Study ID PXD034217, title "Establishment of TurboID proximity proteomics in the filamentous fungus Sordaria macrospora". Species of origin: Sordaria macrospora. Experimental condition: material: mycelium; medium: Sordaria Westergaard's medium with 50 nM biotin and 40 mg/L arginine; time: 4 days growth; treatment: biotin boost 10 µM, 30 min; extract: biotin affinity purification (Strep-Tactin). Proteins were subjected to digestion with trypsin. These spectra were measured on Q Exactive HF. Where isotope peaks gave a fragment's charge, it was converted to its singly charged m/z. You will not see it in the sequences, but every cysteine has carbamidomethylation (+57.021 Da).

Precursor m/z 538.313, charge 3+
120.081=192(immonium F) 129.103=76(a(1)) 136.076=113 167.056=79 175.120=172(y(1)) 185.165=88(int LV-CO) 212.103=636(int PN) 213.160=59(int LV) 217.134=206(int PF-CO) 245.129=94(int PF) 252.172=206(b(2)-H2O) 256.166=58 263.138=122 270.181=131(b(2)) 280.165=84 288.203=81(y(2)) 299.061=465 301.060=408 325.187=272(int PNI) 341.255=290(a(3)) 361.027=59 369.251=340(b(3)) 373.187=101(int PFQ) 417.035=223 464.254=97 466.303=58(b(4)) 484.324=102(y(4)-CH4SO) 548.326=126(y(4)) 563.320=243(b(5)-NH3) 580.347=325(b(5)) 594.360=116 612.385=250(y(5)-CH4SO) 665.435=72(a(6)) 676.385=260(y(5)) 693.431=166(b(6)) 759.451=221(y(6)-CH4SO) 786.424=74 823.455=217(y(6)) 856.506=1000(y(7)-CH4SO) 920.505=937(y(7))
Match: [+27.9949]-KLVPNIPFQM[+15.9949]LLR - fair
Neutral mass: 1611.917 Da